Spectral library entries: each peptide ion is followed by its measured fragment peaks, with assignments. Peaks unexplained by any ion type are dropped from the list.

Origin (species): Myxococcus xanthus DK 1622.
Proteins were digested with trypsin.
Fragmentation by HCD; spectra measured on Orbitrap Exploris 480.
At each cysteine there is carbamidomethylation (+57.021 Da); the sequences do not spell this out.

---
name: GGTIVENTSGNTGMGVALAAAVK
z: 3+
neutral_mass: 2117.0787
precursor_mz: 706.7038
mz_values: [301.188, 311.172, 313.188, 317.220, 327.204, 329.183, 345.143, 388.257, 400.256, 428.253, 459.294, 557.298, 572.378, 643.415, 742.489, 772.388, 799.505, 886.469, 930.542, 987.570, 1022.516, 1088.621, 1170.553, 1171.518, 1188.555, 1259.694, 1358.618, 1359.614, 1376.632]
intensity_values: [13, 24, 8, 12, 11, 22, 8, 14, 11, 14, 25, 10, 34, 100, 18, 7, 97, 5, 20, 30, 18, 8, 8, 11, 13, 5, 5, 6, 6]
assignment: ["a4", "b4-H2O", "int AAAV", "y3", "int ALAA", "b4", "int ENT", "y4", "y9^2+", "b5", "y5", "b6", "y6", "y7", "y8", "b8", "y9", "y19-H2O^2+", "y10", "y11", "y22-NH3^2+", "y12", "b13-H2O", "b13-NH3", "b13", "y14", "b15-H2O", "b15-H2O isotope", "b15"]
Probability: 99%